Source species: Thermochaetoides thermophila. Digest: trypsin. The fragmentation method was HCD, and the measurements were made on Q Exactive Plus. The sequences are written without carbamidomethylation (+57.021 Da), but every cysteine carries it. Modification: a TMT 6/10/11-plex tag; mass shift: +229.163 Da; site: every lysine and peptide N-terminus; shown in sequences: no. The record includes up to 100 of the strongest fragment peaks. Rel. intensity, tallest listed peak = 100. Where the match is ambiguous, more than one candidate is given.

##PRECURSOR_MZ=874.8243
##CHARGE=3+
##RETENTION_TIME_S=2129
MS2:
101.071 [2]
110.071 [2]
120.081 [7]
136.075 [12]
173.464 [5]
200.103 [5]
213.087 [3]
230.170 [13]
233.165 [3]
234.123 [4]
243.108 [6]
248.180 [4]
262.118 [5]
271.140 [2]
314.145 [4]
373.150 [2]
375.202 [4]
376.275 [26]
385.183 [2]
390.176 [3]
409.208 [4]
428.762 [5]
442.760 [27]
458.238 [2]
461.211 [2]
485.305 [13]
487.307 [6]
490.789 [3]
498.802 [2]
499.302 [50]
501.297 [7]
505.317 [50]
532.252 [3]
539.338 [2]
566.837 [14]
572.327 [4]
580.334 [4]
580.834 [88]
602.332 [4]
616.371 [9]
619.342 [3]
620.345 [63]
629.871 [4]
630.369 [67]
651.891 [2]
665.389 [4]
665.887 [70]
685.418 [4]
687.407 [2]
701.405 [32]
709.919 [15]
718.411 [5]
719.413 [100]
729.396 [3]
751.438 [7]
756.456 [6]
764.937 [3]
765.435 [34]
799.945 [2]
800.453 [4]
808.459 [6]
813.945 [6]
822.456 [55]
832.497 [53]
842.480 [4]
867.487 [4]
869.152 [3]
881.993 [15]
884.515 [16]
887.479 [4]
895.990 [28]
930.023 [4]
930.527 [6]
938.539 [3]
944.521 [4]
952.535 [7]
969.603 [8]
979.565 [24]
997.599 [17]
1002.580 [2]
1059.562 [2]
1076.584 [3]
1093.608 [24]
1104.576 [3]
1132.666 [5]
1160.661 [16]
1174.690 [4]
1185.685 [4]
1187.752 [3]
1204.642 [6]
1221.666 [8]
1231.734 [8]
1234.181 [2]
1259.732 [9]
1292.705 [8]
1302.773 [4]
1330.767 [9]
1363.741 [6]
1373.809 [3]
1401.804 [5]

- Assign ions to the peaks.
  101.07	imm(Q)
120.08	imm(F)
136.08	imm(Y)
200.10	internal-AQ
230.17	cleaved tag
234.12	internal-NF-CO
243.11	internal-QN
262.12	internal-NF
271.14	internal-AAQ
314.15	internal-AQN
375.20	internal-NFI
376.28	y1
385.18	internal-AAQN
390.18	internal-QNF
442.76	b6^2
461.21	internal-AQNF
487.31	y2-H2O
490.79	b7-NH3^2
499.30	b7^2
501.30	b2
505.32	y2
580.83	b8^2
602.33	y3-H2O
620.35	y3
630.37	b9^2
665.89	b10^2
685.42	b4
701.41	b11^2
719.41	y4
756.46	b5
765.44	b12^2
813.95	b13-NH3^2
822.46	b13^2
832.50	y5
867.49	b6-NH3
869.15	precursor-NH3^3
884.52	b6
887.48	b14-NH3^2
895.99	b14^2
952.54	b15^2
969.60	a7
979.57	y6
997.60	b7
1076.58	y7-NH3
1093.61	y7
1132.67	a8
1160.66	b8
1204.64	y8-NH3
1221.67	y8
1231.73	a9
1259.73	b9
1292.71	y9
1302.77	a10
1330.77	b10
1363.74	y10
1373.81	a11
1401.80	b11

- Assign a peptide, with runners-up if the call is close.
  1. RDALAQLYVAAQNFIVDEK - very strong